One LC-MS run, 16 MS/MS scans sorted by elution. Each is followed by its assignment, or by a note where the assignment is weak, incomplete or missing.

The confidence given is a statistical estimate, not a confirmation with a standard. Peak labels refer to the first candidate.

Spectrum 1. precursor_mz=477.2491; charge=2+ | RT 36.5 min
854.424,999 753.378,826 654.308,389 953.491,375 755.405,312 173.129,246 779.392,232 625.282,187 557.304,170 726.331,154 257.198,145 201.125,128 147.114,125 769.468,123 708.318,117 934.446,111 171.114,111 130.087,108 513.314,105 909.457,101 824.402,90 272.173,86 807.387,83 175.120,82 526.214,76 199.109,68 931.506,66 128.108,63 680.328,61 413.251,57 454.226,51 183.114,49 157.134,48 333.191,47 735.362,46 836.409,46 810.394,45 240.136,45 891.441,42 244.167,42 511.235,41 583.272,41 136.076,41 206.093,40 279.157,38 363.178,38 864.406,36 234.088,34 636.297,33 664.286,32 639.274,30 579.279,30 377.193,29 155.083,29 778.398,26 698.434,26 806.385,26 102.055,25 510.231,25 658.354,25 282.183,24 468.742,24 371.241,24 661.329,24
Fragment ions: y1 (147.114), y4 (454.226), y5 (583.272), y6 (654.308), y7 (753.378), y7++ (377.193), y8 (854.424), b2 (201.125), b7 (708.318), b8 (807.387), y1-NH3 (130.087), y6-H2O (636.297), y7-H2O (735.362), y8-H2O (836.409), b2-H2O (183.114), b3-H2O (282.183), a2 (173.129), a7 (680.328), a8 (779.392), p-NH3++ (468.742), p (953.491), int VA (171.114), immonium E (102.055)
Candidate: VTVAEEGVK, carrying a sodium ion in place of a proton (+21.982 Da) at an undetermined site (prob. 90%)

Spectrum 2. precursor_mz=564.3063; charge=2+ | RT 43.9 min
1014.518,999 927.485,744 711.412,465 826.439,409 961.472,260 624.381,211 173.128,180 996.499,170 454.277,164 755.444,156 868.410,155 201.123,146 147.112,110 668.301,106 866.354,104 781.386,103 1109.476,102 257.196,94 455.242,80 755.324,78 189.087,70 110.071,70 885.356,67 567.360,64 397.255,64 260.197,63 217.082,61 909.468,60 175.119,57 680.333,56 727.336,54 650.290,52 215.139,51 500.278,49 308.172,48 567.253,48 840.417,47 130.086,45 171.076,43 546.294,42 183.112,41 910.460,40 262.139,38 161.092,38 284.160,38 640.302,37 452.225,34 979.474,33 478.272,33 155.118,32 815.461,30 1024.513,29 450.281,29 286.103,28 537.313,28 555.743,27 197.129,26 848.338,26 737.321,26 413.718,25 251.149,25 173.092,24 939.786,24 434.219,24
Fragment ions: y1 (147.112), y2 (260.197), y3 (397.255), y4 (454.277), y5 (567.360), y6 (624.381), y7 (711.412), y8 (826.439), y8++ (413.718), y9 (927.485), y10 (1014.518), b2 (201.123), b9 (868.410), y1-NH3 (130.086), y9-H2O (909.468), y9-NH3 (910.460), y9-H2O++ (455.242), y10-H2O (996.499), b2-H2O (183.112), b3-H2O (284.160), a2 (173.128), a9 (840.417), int ST-CO (161.092), int ST-H2O (171.076), int ST (189.087), int TD (217.082), int HI (251.149), int LGH (308.172), immonium H (110.071)
Candidate: ISTDSGLGHIK (prob. 99%)
Matched intensity: 70%

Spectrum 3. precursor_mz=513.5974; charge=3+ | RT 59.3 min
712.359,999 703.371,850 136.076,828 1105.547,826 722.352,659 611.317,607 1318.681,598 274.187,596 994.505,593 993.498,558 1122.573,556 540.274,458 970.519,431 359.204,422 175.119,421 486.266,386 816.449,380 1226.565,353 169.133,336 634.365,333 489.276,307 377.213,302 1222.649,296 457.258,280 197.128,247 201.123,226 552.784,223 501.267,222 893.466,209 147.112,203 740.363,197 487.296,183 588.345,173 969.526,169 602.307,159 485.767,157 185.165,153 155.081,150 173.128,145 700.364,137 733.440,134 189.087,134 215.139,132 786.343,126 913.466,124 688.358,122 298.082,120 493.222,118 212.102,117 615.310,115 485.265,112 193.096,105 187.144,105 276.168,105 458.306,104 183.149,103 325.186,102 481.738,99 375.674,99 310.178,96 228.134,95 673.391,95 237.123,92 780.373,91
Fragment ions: y1 (175.119), y3 (359.204), y4 (487.296), y5 (634.365), y6 (733.440), y7 (893.466), y8 (994.505), y9 (1122.573), y10++ (611.317), y11 (1318.681), y12++ (688.358), y9-NH3 (1105.547), y9-H2O++ (552.784), y10-H2O++ (602.307), a2 (193.096), int PVQ (325.186), immonium Y (136.076)
Candidate: YGPVQTC[+57.0215]VFKPSR (prob. 99%)
Matched intensity: 36%

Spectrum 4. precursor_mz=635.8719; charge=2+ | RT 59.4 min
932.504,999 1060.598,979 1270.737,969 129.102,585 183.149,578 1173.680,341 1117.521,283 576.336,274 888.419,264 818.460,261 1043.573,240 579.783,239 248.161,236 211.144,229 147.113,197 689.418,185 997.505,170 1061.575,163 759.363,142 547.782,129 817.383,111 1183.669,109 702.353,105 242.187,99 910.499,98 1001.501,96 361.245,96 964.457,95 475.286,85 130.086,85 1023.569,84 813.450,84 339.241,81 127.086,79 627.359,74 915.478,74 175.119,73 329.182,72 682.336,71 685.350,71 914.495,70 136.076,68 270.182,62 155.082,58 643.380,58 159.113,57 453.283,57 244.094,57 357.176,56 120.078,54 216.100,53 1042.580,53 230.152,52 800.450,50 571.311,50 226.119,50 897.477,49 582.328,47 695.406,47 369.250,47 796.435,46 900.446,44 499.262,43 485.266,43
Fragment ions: y1 (147.113), y2 (248.161), y3 (361.245), y4 (475.286), y5 (576.336), y6 (689.418), y7 (818.460), y8 (932.504), y9 (1060.598), y10 (1173.680), b2 (211.144), b3 (339.241), b4 (453.283), b5 (582.328), b6 (695.406), b8 (910.499), b9 (1023.569), y1-H2O (129.102), y1-NH3 (130.086), y2-H2O (230.152), y7-H2O (800.450), y8-H2O (914.495), y8-NH3 (915.478), y9-H2O (1042.580), y9-NH3 (1043.573), a2 (183.149), p-NH3++ (627.359), p (1270.737), int TN (216.100), int LK (242.187), int NE (244.094), int ITN (329.182), int NEI (357.176)
Candidate: PLKNEITNLTK (prob. 99%)
Matched intensity: 71%

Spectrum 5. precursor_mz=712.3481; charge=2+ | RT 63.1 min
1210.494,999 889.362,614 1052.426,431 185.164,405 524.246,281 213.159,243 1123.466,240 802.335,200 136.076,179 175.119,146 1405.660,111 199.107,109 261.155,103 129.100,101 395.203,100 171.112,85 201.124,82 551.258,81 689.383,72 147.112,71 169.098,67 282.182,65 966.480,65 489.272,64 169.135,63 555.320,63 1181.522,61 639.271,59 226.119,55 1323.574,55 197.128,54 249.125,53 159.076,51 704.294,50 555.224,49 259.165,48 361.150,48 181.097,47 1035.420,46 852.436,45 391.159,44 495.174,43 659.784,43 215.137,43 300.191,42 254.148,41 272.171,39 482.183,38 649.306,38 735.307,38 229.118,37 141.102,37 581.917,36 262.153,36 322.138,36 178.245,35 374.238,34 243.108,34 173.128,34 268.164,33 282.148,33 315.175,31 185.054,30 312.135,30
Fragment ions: y1 (147.112), y2 (261.155), y3 (374.238), y4 (489.272), y6 (689.383), y7 (852.436), y8 (966.480), b2 (199.107), b6 (735.307), y1-H2O (129.100), b2-H2O (181.097), b3-H2O (312.135), b5-NH3 (555.224), a2 (171.112), immonium Y (136.076)
Candidate: PTMQNYTVDLNK (prob. 90%)
Matched intensity: 16%

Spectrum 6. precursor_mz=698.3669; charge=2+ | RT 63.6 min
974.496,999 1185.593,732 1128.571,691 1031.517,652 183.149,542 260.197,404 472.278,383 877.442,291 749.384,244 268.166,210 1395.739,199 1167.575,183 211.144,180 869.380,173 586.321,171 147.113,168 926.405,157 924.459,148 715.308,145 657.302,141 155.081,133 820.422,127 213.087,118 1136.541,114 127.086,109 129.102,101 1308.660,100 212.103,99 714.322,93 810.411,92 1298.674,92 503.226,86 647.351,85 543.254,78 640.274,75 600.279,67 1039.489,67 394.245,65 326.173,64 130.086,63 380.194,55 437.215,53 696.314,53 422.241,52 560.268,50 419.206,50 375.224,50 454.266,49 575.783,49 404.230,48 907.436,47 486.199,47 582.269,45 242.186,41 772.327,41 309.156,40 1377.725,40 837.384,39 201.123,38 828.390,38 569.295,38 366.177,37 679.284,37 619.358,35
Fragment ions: y1 (147.113), y2 (260.197), y3 (375.224), y4 (472.278), y5 (586.321), y6 (749.384), y7 (820.422), y8 (877.442), y9 (974.496), y10 (1031.517), y11 (1128.571), y12 (1185.593), y13 (1298.674), b2 (211.144), b3 (268.166), b5 (422.241), b8 (647.351), b9 (810.411), b10 (924.459), b12 (1136.541), y1-H2O (129.102), y1-NH3 (130.086), y2-H2O (242.186), y4-H2O (454.266), y5-NH3 (569.295), y12-H2O (1167.575), b5-H2O (404.230), b10-NH3 (907.436), a2 (183.149), a5 (394.245), a8 (619.358), int GP-CO (127.086), int GP (155.081), int NP (212.103), int PD (213.087), int GPGP (309.156), int PDL (326.173), int PGPGA (380.194), int PGAYN (503.226), int PGPGAY (543.254), int PGAYNP (600.279)
Candidate: PLGPGPGAYNPDLK (prob. 99%)
Matched intensity: 82%

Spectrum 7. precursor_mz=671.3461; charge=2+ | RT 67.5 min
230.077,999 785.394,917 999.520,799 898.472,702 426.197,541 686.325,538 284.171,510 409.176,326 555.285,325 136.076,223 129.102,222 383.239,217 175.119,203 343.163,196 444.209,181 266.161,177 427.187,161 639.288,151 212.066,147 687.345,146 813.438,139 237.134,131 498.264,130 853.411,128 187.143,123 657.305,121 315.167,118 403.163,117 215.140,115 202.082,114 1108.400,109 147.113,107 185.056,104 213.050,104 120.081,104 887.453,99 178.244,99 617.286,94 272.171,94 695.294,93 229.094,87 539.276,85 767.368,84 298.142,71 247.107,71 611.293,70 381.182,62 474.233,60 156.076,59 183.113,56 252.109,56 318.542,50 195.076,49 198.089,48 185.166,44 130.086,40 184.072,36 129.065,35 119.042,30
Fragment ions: y1 (147.113), y2 (284.171), y3 (383.239), y4 (498.264), y5 (555.285), y6 (686.325), y7 (785.394), y8 (898.472), y9 (999.520), b2 (230.077), b3 (343.163), b4 (444.209), y1-H2O (129.102), y1-NH3 (130.086), y2-H2O (266.161), b2-H2O (212.066), b2-NH3 (213.050), b4-H2O (426.197), b4-NH3 (427.187), b5-H2O (539.276), a2 (202.082), a3 (315.167), int LT-CO (187.143), int LT (215.140), int VH (237.134), int VMGD (403.163)
Candidate: NN[+0.9840]LTIVMGDVHK (prob. 50%); or N[+0.9840]NLTIVMGDVHK (prob. 45%)
The peaks do not settle the modification site.

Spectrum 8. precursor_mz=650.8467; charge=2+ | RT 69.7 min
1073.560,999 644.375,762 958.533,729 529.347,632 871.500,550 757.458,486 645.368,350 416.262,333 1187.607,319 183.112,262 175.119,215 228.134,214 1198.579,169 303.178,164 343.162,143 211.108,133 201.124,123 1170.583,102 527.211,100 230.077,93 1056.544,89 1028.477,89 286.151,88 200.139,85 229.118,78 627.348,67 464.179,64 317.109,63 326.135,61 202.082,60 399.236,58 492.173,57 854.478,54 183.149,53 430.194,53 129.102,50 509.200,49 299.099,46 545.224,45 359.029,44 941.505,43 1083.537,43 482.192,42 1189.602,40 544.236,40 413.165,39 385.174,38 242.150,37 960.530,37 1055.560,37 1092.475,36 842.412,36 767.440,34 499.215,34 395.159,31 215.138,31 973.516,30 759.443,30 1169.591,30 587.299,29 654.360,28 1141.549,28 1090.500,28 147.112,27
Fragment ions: y1 (175.119), y2 (303.178), y3 (416.262), y4 (529.347), y5 (644.375), y6 (757.458), y7 (871.500), y8 (958.533), y9 (1073.560), y10 (1187.607), b2 (228.134), b3 (343.162), b4 (430.194), b5 (544.236), y2-NH3 (286.151), y3-NH3 (399.236), y5-NH3 (627.348), y7-NH3 (854.478), y8-NH3 (941.505), y10-H2O (1169.591), y10-NH3 (1170.583), b2-NH3 (211.108), b3-NH3 (326.135), b4-NH3 (413.165), b5-NH3 (527.211), a2 (200.139), int ID-CO (201.124), int SN (202.082), int ID (229.118), int ND (230.077), int LQ (242.150), int NDS-H2O (299.099), int NDS (317.109)
Candidate: LNDSNIDLLQR (prob. 75%)

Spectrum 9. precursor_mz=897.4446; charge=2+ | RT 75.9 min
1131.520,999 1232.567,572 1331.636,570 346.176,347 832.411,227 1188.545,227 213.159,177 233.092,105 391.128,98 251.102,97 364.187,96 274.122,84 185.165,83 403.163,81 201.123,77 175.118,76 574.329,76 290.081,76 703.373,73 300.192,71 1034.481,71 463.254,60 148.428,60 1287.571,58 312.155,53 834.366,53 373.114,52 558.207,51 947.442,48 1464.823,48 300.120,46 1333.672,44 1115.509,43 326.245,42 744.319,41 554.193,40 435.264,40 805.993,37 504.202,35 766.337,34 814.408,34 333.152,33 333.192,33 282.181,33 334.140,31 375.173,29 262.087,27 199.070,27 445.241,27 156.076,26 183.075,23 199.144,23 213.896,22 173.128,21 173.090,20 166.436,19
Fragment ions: y1 (175.118), y3 (333.192), y5 (574.329), y6 (703.373), y7 (832.411), y8 (947.442), y9 (1034.481), y10 (1131.520), y11 (1232.567), y12 (1331.636), b2 (251.102), b3 (364.187), b4 (463.254), b12 (1333.672), y7-H2O (814.408), b2-H2O (233.092), b3-H2O (346.176), b4-H2O (445.241), int SL-CO (173.128), int LV-CO (185.165), int VV (199.144), int SL (201.123), int LV (213.159), int SLV-H2O (282.181), int PSD (300.120), int SLV (300.192), int PSDEE (558.207)
Candidate: YSLVVTPSDEELQSAR (prob. 90%)
Matched intensity: 74%

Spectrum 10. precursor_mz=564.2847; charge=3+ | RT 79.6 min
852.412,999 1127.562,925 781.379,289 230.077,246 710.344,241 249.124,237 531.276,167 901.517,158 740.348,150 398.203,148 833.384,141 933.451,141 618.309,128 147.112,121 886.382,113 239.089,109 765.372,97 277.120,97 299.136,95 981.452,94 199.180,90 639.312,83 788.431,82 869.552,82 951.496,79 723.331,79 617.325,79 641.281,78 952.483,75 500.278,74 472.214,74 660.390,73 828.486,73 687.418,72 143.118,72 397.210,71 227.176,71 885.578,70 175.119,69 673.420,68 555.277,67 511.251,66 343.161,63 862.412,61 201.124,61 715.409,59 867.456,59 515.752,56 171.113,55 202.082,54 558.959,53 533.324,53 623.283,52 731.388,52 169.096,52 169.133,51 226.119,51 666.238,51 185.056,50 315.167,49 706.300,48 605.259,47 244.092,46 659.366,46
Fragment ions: y1 (147.112), y3 (397.210), y4 (511.251), y5 (639.312), y6 (710.344), y7 (781.379), y8 (852.412), y9 (951.496), y14++ (731.388), b2 (230.077), b3 (343.161), b6 (641.281), b7 (740.348), y12-H2O++ (617.325), b6-H2O (623.283), b7-NH3 (723.331), a2 (202.082), a3 (315.167), int PSN (299.136), int PSNV (398.203)
Candidate: N[+0.9840]NLPSNVVAAAQNSYK (prob. 55%); or NN[+0.9840]LPSNVVAAAQNSYK (prob. 45%)
The peaks do not settle the modification site.

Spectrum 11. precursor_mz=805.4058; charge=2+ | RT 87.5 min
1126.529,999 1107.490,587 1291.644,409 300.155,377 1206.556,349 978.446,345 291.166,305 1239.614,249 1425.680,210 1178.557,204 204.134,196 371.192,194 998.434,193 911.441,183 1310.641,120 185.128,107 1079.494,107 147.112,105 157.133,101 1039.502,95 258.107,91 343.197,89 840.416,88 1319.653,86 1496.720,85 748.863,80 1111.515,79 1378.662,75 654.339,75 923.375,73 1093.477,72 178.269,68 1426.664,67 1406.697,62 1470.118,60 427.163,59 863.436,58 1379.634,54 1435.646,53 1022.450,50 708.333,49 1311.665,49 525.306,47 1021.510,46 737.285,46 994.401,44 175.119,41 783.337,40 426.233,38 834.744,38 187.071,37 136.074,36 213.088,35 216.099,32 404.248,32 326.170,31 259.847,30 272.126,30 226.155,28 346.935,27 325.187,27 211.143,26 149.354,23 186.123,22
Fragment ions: y1 (147.112), y2 (204.134), y3 (291.166), y4 (404.248), y6 (654.339), y9 (911.441), y10 (1039.502), y11 (1126.529), y12 (1239.614), y13 (1310.641), y14 (1425.680), y15 (1496.720), y15++ (748.863), b2 (185.128), b3 (300.155), b4 (371.192), b11 (1107.490), b12 (1206.556), b13 (1319.653), y2-H2O (186.123), a2 (157.133), a4 (343.197), a11 (1079.494), a12 (1178.557), a13 (1291.644), int AD (187.071), int SQ (216.099), int ADA (258.107)
Candidate: IADAISQAADEVISGK, carrying a sodium ion in place of a proton (+21.982 Da) at an undetermined site (prob. 90%)

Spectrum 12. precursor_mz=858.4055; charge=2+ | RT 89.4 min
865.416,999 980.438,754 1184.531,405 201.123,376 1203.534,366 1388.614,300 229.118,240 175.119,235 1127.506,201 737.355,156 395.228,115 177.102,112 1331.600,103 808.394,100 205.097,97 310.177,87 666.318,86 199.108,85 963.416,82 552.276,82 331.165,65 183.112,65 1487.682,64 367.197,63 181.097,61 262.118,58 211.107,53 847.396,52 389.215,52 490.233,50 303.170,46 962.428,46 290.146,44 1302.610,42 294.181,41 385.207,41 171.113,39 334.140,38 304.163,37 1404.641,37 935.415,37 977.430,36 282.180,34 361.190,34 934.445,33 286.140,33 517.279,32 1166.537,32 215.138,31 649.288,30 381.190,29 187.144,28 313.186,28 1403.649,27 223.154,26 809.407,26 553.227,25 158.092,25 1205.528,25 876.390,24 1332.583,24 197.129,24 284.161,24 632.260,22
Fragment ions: y1 (175.119), y2 (290.146), y3 (389.215), y4 (552.276), y5 (666.318), y6 (737.355), y7 (808.394), y8 (865.416), y9 (980.438), y10 (1127.506), y11 (1184.531), y12 (1331.600), y13 (1388.614), y14 (1487.682), b2 (229.118), b4 (385.207), y1-NH3 (158.092), y5-NH3 (649.288), y8-H2O (847.396), y9-NH3 (963.416), b2-H2O (211.107), b3-H2O (310.177), b4-H2O (367.197), b10-NH3 (962.428), a2 (201.123), int GF-CO (177.102), int GF (205.097), int GFG (262.118), int VGF (304.163)
Candidate: EVVGFGFN[+0.9840]GAANYVDR (prob. 99%)
Matched intensity: 75%

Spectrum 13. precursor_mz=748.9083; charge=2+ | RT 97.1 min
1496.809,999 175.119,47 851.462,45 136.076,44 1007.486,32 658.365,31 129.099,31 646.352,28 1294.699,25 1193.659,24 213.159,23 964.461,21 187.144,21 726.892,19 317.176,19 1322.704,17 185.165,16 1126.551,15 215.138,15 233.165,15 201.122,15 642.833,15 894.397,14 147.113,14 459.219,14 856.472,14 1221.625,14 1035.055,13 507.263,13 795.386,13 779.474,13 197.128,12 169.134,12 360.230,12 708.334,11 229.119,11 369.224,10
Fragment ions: y1 (175.119), y6 (646.352), y12++ (642.833), b2 (213.159), b3 (360.230), b8 (851.462), b13 (1322.704), y9-NH3 (894.397), y10-NH3 (1007.486), a2 (185.165), a13 (1294.699), p (1496.809)
Candidate: VLFLLGADEGAITR, carrying a sodium ion in place of a proton (+21.982 Da) at an undetermined site (prob. 40%)

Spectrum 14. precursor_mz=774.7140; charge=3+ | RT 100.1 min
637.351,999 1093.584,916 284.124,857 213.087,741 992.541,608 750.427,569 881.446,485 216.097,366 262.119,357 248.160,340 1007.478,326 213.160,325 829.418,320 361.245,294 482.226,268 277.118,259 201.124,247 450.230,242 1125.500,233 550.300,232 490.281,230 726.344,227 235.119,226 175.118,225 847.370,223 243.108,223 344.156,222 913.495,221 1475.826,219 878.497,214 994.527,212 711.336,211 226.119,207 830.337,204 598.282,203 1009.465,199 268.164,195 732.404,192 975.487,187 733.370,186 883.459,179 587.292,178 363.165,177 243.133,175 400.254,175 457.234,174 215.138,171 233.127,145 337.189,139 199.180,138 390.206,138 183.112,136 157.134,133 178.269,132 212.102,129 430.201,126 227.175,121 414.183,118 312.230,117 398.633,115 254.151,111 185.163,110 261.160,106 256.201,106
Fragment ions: y2 (248.160), y3 (361.245), y4 (490.281), y5 (637.351), y6 (750.427), y7 (878.497), y8 (992.541), y9 (1093.584), b2 (262.119), b3 (363.165), b9 (847.370), b9-NH3 (830.337), int GGP (212.102), int GPA (226.119), int APD (284.124), int TNQ (344.156), int PDAVTN (598.282)
Candidate: FNTSN[+0.9840]GGPAPDAVTNQIFELTK (prob. 90%)
Matched intensity: 41%

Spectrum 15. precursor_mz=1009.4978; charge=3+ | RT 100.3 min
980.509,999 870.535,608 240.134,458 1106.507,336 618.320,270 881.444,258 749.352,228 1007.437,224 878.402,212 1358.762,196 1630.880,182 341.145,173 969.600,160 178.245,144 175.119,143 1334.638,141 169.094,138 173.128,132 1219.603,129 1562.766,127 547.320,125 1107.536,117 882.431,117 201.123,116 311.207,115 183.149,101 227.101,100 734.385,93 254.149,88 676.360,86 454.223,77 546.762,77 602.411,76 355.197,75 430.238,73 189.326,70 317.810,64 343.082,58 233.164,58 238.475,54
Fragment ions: y1 (175.119), y6 (618.320), y7 (749.352), y8 (878.402), y9 (1007.437), y10 (1106.507), y11 (1219.603), y12 (1334.638), b7 (734.385), b8 (881.444), b9 (980.509), a2 (183.149), int SL-CO (173.128), int SL (201.123), int PE (227.101), int PEN (341.145)
Candidate: PIASLDHFVPENLTSADIVEEMPSGTTR (prob. 90%)
Matched intensity: 52%

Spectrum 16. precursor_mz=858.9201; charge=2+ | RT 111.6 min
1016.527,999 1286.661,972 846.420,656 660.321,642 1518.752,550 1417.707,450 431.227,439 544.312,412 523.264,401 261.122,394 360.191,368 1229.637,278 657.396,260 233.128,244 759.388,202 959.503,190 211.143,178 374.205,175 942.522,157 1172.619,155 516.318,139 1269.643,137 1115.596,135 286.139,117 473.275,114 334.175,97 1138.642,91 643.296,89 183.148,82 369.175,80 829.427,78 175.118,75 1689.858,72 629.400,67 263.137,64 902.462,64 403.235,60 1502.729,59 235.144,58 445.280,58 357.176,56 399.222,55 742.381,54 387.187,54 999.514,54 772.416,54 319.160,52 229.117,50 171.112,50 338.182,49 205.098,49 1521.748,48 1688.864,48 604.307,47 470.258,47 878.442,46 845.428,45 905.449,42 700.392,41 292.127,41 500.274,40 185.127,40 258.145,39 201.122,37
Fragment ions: no ion series assigned
Candidate: no confident match

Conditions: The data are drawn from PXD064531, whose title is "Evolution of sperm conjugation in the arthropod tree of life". Sample details: organism: Cuerna striata; material: spermatostyles (pooled from several males); extract: SDS-PAGE gel slice, in-gel tryptic digest; fraction: gel slice 3. Protease used: trypsin. Acquisition was done on Orbitrap Fusion Lumos.